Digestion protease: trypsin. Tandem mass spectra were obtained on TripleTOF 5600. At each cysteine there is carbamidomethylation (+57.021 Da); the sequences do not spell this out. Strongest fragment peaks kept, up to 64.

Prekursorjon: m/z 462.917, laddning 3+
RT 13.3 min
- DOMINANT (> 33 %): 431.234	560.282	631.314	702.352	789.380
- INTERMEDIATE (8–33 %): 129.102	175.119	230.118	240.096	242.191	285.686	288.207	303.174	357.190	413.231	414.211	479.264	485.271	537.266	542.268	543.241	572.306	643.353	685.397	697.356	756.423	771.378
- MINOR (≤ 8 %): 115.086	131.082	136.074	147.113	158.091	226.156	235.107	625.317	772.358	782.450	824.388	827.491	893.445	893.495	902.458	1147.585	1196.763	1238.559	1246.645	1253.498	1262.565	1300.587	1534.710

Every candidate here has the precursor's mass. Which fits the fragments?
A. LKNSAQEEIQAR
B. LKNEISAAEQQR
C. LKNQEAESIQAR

B fits best. The counts of b and y ions that match are 1 for A, 11 for B and 1 for C.

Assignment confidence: almost certain
Annotated peaks: y1-NH3 158.09, y1 175.12, y2 303.17, y3-NH3 414.21, y3 431.23, b4 485.27, y4-H2O 542.27, y4 560.28, y5 631.31, b6 685.40, y6 702.35, b7 756.42, y7-H2O 771.38, y7-NH3 772.36, y7 789.38, y8 902.46